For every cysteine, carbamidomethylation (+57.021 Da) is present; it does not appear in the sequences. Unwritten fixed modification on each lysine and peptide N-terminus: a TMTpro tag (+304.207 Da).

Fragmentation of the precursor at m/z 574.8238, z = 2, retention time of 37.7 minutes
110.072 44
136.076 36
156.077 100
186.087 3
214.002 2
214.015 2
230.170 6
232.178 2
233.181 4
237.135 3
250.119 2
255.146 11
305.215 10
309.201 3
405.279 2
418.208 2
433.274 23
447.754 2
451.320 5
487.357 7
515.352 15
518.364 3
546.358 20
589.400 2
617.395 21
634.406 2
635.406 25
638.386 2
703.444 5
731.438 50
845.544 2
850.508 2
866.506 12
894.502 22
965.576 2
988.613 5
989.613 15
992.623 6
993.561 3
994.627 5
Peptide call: QLANYVH
Est. probability: 99%
Formula: C46[13C]7H82N12[15N]2O14
Monoisotopic mass: 1147.6310 Da
Matched intensity: 77%
Cleavages seen: 6 of 6
Source protein: Alpha-galactosidase A (GLA, P06280)
Taxon: Homo sapiens
Measured neutral mass: 1147.633 Da
Order taken from the database: none
Peak labels: Imm-H (110.07) | Imm-Y (136.08) | y1 (156.08) | internal-AN (186.09) | y2-H2O (237.14) | y2 (255.15) | tag ion (305.22) | a1 (405.28) | y3 (418.21) | b1 (433.27) | a2 (518.36) | b2 (546.36) | a3 (589.40) | b3 (617.40) | a4 (703.44) | b4 (731.44) | a5 (866.51) | b5 (894.50) | a6 (965.58) | b6 (993.56)

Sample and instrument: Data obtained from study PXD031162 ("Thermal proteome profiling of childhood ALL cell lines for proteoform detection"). Sample species: Homo sapiens. The sample: material: cells; health: childhood B cell precursor acute lymphoblastic leukemia; extract: soluble protein after heat treatment; fraction: 55. The proteins were cleaved with trypsin. Instrument used: Q Exactive HF. Fragmentation used: HCD.